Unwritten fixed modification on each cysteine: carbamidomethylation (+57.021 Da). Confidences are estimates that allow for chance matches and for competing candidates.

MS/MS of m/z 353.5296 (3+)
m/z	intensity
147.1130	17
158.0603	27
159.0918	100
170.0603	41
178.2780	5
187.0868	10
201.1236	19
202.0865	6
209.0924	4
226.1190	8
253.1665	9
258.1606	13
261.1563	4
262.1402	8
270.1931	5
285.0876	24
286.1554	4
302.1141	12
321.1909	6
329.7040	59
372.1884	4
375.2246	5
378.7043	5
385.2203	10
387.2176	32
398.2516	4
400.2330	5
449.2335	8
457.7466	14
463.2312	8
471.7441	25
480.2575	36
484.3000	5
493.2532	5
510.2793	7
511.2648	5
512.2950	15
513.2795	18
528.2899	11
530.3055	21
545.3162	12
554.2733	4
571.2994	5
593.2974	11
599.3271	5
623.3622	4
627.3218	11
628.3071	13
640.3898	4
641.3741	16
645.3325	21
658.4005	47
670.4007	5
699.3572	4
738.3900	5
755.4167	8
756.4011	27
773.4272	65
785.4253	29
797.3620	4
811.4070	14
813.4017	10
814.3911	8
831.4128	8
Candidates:
  VWDLRQNK (confident, 99%)
Theoretical neutral mass: 1057.5669 Da
Cleavages seen: 6 of 7
Measured neutral mass: 1057.567 Da
Stretches of unproven order: R5-Q6
Ions assigned: 147.1130 [y1]; 159.0918 [immonium W]; 258.1606 [a2]; 261.1563 [y2]; 270.1931 [LR internal]; 286.1554 [b2]; 302.1141 [WD internal]; 321.1909 [y5-NH3++]; 329.7040 [y5++]; 372.1884 [y3-NH3]; 378.7043 [y6-NH3++]; 385.2203 [DLR internal]; 387.2176 [y6++]; 398.2516 [LRQ internal]; 471.7441 [y7-NH3++]; 480.2575 [y7++]; 512.2950 [LRQN internal]; 513.2795 [DLRQ internal]; 528.2899 [y4-NH3]; 545.3162 [y4]; 571.2994 [WDLR internal]; 641.3741 [y5-NH3]; 658.4005 [y5]; 755.4167 [y6-H2O]; 756.4011 [y6-NH3]; 773.4272 [y6]

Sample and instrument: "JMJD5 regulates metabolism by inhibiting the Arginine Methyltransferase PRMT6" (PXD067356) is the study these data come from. The study covers Homo sapiens and Mus musculus. Sample conditions: genotype: JMJD5 catalytically dead mutant. Proteolysis was carried out with trypsin. Peptides were fragmented with HCD and the spectra were recorded on Orbitrap Fusion Lumos.